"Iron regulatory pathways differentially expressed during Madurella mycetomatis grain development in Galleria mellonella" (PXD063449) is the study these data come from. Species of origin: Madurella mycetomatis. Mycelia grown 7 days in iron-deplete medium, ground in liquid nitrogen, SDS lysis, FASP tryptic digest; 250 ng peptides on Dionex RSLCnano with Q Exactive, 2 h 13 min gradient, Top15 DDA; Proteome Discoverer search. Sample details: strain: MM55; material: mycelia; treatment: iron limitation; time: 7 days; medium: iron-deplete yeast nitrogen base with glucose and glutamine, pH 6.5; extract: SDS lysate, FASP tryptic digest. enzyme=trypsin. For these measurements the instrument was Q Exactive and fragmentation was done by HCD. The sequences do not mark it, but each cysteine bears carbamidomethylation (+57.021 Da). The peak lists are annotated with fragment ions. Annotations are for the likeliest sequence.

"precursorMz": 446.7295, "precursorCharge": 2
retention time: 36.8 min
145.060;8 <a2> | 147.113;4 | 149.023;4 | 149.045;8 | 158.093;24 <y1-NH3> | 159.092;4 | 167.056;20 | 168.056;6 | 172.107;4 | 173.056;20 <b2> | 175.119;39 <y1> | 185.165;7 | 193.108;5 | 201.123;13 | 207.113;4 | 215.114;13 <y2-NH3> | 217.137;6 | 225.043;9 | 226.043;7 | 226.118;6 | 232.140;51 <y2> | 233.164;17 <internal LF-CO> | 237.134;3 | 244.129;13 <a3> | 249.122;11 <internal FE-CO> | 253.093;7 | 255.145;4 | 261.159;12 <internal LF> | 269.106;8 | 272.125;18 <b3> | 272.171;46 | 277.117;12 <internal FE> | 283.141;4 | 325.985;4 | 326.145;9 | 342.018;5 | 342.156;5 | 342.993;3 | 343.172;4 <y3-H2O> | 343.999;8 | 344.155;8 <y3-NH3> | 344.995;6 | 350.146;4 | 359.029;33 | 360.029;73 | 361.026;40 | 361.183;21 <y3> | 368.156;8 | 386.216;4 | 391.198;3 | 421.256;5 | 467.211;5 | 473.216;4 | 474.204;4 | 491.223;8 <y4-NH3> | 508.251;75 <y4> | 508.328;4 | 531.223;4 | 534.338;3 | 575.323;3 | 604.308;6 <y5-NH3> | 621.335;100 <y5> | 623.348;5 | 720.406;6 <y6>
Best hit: DGVLFEGR (near certain, 99%)
Chemical formula: C39H61N11O13
Matched intensity: 52%
Bond coverage: 6 of 7
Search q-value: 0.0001
Protein: Putative RNA-binding protein sce3 (MMYC01_207781, A0A175VX94)
Location: 141-148
Measured neutral mass: 891.444 Da